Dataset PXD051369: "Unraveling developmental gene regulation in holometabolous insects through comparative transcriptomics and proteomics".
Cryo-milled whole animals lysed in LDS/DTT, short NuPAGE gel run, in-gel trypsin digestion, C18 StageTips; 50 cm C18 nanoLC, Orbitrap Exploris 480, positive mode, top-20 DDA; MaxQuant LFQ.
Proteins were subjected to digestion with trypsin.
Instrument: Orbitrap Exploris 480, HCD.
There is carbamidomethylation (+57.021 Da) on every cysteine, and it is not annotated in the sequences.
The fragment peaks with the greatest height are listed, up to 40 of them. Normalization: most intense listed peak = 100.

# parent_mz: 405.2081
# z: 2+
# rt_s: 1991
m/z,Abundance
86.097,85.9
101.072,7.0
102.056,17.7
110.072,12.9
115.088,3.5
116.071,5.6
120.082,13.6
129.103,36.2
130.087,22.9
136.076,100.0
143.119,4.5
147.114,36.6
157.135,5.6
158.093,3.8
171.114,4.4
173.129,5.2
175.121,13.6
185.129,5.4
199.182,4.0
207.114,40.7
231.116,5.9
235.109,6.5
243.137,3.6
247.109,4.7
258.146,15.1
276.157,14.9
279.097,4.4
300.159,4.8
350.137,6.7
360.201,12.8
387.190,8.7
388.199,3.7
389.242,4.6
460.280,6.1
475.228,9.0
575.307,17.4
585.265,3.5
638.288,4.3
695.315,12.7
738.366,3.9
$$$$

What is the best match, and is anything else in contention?
#1 AYDAIEK - high

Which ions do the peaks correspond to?
- 86.097: Imm-L/I
- 102.056: Imm-E
- 129.103: y1-H2O
- 130.087: y1-NH3
- 136.076: Imm-Y
- 147.114: y1
- 157.135: int. AI-CO
- 185.129: int. AI
- 207.114: a2
- 235.109: b2
- 243.137: int. IE
- 258.146: y2-H2O
- 276.157: y2
- 279.097: int. YD
- 300.159: int. DAI
- 350.137: b3
- 389.242: y3
- 460.280: y4
- 575.307: y5
- 738.366: y6

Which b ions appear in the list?
b2 and b3.

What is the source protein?
Dynein heavy chain, cytoplasmic (A0A8R2M4E9), residues 1037 to 1043; the same sequence is also encoded elsewhere (other genes: 6).

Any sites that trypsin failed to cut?
Zero missed sites.

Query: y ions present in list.
y1, y2, y3, y4, y5 and y6.